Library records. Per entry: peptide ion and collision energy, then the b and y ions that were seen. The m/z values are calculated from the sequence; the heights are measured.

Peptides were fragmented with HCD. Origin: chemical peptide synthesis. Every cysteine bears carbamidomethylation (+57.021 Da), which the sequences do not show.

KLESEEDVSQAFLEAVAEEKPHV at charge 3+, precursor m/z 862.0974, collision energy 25
118.086 4 y1
242.186 9 b2
255.145 11 y2
352.198 35 y3
405.211 11 y7^2
454.745 16 y8^2
480.293 25 y4
490.264 14 y9^2
554.785 17 y10^2
573.270 12 b10^2
587.304 9 b5
608.788 58 b11^2
609.336 22 y5
611.327 12 y11^2
682.322 35 b12^2
684.862 10 y12^2
720.380 21 y13^2
738.378 39 y6
738.864 30 b13^2
784.409 7 y14^2
803.386 59 b14^2
809.415 100 y7
827.925 14 y15^2
831.373 11 b7
838.904 70 b15^2
877.460 18 y16^2
888.439 19 b16^2
908.484 45 y8
923.957 9 b17^2
930.441 23 b8
934.973 7 y17^2
979.521 39 y9
988.478 5 b18^2
999.494 12 y18^2
1017.474 9 b9
1053.000 9 b19^2
1107.532 15 y20^2
1108.563 30 y10
1172.053 21 y21^2
1216.569 20 b11
1221.647 9 y11
1228.595 14 y22^2
1363.638 9 b12

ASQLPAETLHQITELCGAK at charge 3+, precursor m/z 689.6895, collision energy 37
147.113 88 y1
159.076 46 b2
218.150 27 y2
275.171 77 y3
287.135 81 b3
339.168 17 y6^2
400.219 13 b4
435.202 87 y4
548.286 55 y5
578.793 47 y10^2
635.335 7 y11^2
677.329 25 y6
685.858 13 y12^2
750.380 20 y13^2
778.376 83 y7
785.898 18 y14^2
834.425 100 y15^2
890.967 10 y16^2
891.460 86 y8
1019.519 57 y9
1156.578 78 y10
1370.710 14 y12

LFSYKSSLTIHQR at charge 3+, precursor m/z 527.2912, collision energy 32
175.119 15 y1
220.622 20 y3^2
261.160 23 b2
277.164 8 y4^2
303.178 21 y2
327.688 9 y5^2
348.192 5 b3
384.230 2 y6^2
427.746 2 y7^2
440.236 58 y3
471.262 12 y8^2
511.255 2 b4
535.309 48 y9^2
553.320 28 y4
616.841 18 y10^2
639.348 4 b11^2
639.350 4 b5
654.368 43 y5
660.357 100 y11^2
703.377 3 b12^2
733.891 48 y12^2
767.452 14 y6
813.414 6 b7
854.484 25 y7
926.498 5 b8
941.516 64 y8
1027.546 4 b9
1069.611 9 y9

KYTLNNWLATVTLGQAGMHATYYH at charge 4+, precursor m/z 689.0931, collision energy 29
156.077 100 y1
319.140 11 y2
460.735 8 b7^2
482.203 3 y3
517.277 4 b8^2
525.727 4 y9^2
583.251 4 y4
603.319 7 b10^2
618.267 28 y11^2
654.288 6 y5
674.809 16 y12^2
703.377 6 b12^2
725.333 32 y13^2
734.383 14 b6
774.867 11 y14^2
791.347 8 y6
825.391 10 y15^2
860.909 10 y16^2
917.451 4 y17^2
920.462 16 b7
979.409 4 y8
1033.547 7 b8
1235.526 6 y11

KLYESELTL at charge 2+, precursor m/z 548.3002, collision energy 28
132.102 59 y1
233.150 82 y2
242.186 5 b2
346.234 3 y3
375.687 3 b6^2
405.250 5 b3
432.229 1 b7^2
482.753 22 b8^2
534.292 9 b4
562.308 1 y5
621.324 6 b5
750.367 60 b6
863.451 100 b7
964.499 53 b8

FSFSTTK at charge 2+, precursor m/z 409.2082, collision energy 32
147.113 17 y1
235.108 35 b2
248.160 42 y2
292.158 1 y5^2
349.208 31 y3
436.240 51 y4
583.309 66 y5
670.341 100 y6

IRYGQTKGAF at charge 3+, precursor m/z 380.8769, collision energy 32
166.086 100 y1
237.123 6 y2
270.192 44 b2
294.145 2 y3
422.240 24 y4
433.256 8 b3
452.754 22 b8^2
488.272 16 b9^2
490.277 36 b4
514.270 12 y9^2
523.287 28 y5
618.336 24 b5
719.383 32 b6
847.478 3 b7

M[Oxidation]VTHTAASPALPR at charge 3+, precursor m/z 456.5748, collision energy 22
136.589 1 y2^2
175.119 1 y1
193.132 1 y3^2
243.112 1 b4^2
247.111 2 b2
272.172 7 y2
277.176 100 y5^2
293.636 4 b5^2
320.692 18 y6^2
329.155 9 b6^2
348.159 1 b3
356.211 1 y7^2
364.673 14 b7^2
385.256 10 y3
408.189 16 b8^2
442.253 1 y9^2
456.293 25 y4
456.716 3 b9^2
485.218 2 b4
492.234 2 b10^2
510.783 1 y10^2
548.776 1 b11^2
553.346 61 y5
561.307 6 y11^2
586.265 2 b5
610.841 2 y12^2
640.378 9 y6
657.302 7 b6
711.415 7 y7
728.340 20 b7
782.452 1 y8
815.372 18 b8
883.500 1 y9
983.461 1 b10

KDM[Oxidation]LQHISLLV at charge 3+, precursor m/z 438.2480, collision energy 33
118.086 73 y1
231.170 8 y2
244.129 3 b2
341.218 1 y6^2
385.187 53 b6^2
391.165 1 b3
441.729 31 b7^2
485.245 100 b8^2
504.249 1 b4
541.787 25 b9^2
598.329 2 b10^2
632.307 9 b5
769.366 24 b6
882.450 2 b7
969.482 2 b8
1082.566 2 b9

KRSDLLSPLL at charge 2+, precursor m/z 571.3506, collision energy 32
132.102 9 y1
245.186 16 y2
285.203 2 b2
300.677 1 b5^2
342.239 61 y3
357.219 2 b6^2
400.735 14 b7^2
429.271 13 y4
449.261 80 b8^2
487.262 14 b4
505.803 27 b9^2
600.346 13 b5
713.430 48 b6
770.466 11 y7
800.462 100 b7
897.515 7 b8
1010.599 18 b9
1013.599 1 y9

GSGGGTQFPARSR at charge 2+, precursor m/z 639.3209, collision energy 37
145.061 20 b2
175.119 92 y1
202.082 10 b3
259.104 28 b4
262.151 50 y2
316.125 15 b5
367.209 23 y6^2
417.173 14 b6
418.252 13 y3
431.238 23 y7^2
481.762 25 y8^2
510.273 34 y9^2
538.783 32 y10^2
545.231 9 b7
567.294 64 y11^2
586.342 100 y5
610.810 36 y12^2
692.300 14 b8
733.410 29 y6
861.469 18 y7
962.517 11 y8
1016.491 25 b11
1019.538 7 y9
1103.523 20 b12

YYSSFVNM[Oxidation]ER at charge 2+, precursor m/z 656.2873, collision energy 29
175.119 6 y1
304.162 2 y2
327.134 29 b2
406.192 3 y6^2
414.166 7 b3
451.197 4 y3
493.224 1 y8^2
565.240 24 y4
574.756 1 y9^2
664.308 27 y5
811.377 21 y6
898.409 25 y7
985.441 100 y8
1148.504 9 y9

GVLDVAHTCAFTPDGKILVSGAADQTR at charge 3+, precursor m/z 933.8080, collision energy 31
157.097 9 b2
175.119 7 y1
270.181 4 b3
276.167 2 y2
385.208 15 b4
404.225 26 y3
484.277 6 b5
519.252 5 y4
555.314 3 b6
590.289 9 y5
629.859 3 y12^2
636.806 3 b12^2
658.370 11 y13^2
661.326 10 y6
692.373 14 b7
718.348 42 y7
764.410 21 y15^2
793.420 12 b8
805.380 100 y8
814.934 6 y16^2
835.404 1 b16^2
891.946 24 b17^2
904.448 74 y9
948.488 11 b18^2
953.451 6 b9
998.022 5 b19^2
1004.002 7 y19^2
1017.532 84 y10
1024.488 15 b10
1054.526 10 y20^2
1105.567 1 b22^2
1123.055 14 y21^2
1130.616 38 y11
1158.574 10 y22^2
1171.556 21 b11
1208.108 3 y23^2
1265.621 4 y24^2
1272.604 31 b12
1315.733 5 y13
1430.760 3 y14
1484.684 8 b14
1527.812 12 y15
1541.705 4 b15

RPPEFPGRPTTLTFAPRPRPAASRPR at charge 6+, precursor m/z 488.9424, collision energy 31
175.119 3 y1
254.161 1 b2
272.172 1 y2
313.172 1 b8^3
329.193 1 y6^2
377.720 2 y7^2
379.205 2 b10^3
420.918 3 y11^3
444.597 3 y12^3
455.770 4 y8^2
469.254 100 b8^2
480.257 8 b4
484.265 3 b13^3
493.620 15 y13^3
504.297 2 y9^2
517.780 1 b9^2
527.302 39 y14^3
564.997 25 y15^3
568.304 8 b10^2
589.318 1 b16^3
598.680 32 y16^3
618.828 11 b11^2
632.362 25 y17^3
664.713 3 y18^3
675.370 2 b12^2